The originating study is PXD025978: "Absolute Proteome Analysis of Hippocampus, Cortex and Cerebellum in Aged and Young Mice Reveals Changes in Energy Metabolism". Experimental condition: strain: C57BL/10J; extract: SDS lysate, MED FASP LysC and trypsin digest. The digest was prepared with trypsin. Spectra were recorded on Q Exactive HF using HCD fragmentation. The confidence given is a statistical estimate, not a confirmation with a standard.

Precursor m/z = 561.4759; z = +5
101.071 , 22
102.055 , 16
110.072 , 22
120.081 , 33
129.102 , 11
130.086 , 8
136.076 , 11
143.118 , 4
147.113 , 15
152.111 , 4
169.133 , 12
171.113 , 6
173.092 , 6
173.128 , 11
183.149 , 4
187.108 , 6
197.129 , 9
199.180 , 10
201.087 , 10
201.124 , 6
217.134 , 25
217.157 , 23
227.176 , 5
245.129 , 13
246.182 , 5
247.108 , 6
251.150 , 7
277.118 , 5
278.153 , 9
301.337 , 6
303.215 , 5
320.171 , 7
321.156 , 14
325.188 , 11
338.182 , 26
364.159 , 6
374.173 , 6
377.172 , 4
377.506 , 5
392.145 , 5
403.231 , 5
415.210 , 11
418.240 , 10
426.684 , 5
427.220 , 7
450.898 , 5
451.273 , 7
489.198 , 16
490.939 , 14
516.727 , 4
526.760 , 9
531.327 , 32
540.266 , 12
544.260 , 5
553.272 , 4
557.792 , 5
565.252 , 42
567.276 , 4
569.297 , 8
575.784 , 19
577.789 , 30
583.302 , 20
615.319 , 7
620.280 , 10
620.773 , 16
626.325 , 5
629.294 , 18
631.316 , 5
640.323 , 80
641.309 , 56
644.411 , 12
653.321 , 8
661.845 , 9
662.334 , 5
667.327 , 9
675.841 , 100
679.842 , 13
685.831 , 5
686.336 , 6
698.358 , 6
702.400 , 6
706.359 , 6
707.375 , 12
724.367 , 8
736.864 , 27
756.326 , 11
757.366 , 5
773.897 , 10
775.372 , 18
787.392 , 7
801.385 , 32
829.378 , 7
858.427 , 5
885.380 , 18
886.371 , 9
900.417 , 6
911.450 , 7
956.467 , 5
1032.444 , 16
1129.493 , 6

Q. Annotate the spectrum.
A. immonium Q at 101.071 | immonium E at 102.055 | immonium H at 110.072 | immonium F at 120.081 | y1-18 at 129.102 | y1-17 at 130.086 | y1 at 147.113 | int. PV-28 at 169.133 | a2 at 173.128 | int. PV at 197.129 | b2 at 201.124 | b4-18^2+ at 217.134 | int. PF at 245.129 | int. IH at 251.150 | int. FE at 277.118 | y2 at 278.153 | b3-18 at 320.171 | y5^2+ at 321.156 | int. PVQ at 325.188 | b3 at 338.182 | int. PEH at 364.159 | int. PFE at 374.173 | y9^3+ at 377.172 | y9^3+ 13C at 377.506 | int. FED at 392.145 | y3 at 415.210 | b11^3+ at 427.220 | b12^3+ at 450.898 | b4 at 451.273 | int. PFED at 489.198 | y8^2+ at 516.727 | b9^2+ at 526.760 | y4 at 544.260 | y9^2+ at 565.252 | b10^2+ at 583.302 | y10-18^2+ at 620.280 | y10-17^2+ at 620.773 | b11-18^2+ at 631.316 | b11^2+ at 640.323 | y5 at 641.309 | b6 at 653.321 | b12-17^2+ at 667.327 | b12^2+ at 675.841 | b13^2+ at 724.367 | y6 at 756.326 | b14^2+ at 773.897 | y7 at 885.380 | y8 at 1032.444 | y9 at 1129.493

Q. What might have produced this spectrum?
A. SIHLSDERNLNAPVQPFEDPEHMK (secure, 99%)